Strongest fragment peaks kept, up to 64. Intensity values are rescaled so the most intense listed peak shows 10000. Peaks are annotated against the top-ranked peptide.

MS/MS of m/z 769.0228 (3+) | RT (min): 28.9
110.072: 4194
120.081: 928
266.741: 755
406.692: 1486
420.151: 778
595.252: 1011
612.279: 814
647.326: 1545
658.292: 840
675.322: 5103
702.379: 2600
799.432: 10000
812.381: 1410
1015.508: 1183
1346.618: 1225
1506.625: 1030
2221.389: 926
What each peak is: {"y6": 702.379, "y7": 799.432, "y9": 1015.508, "y12": 1346.618, "b5": 675.322, "b6": 812.381, "b6(2+)": 406.692, "b9(2+)": 595.252, "b12": 1506.625, "b5-17": 658.292, "a5": 647.326, "imm. H": 110.072, "imm. F": 120.081}
Possible identities:
1. [Carbamyl]-NRDFVHFDDTSEPPTETVR: 0.40
Observed mass: 2304.047 Da

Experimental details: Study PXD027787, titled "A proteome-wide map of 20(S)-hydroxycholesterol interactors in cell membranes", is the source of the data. The analysed material came from Mus musculus. Recorded for this sample: strain: NIH3T3; material: cell lysate; extract: biotinylated 20(S)-hydroxycholesterol probe pulldown. The digesting enzyme was trypsin. Ion dissociation was performed by HCD.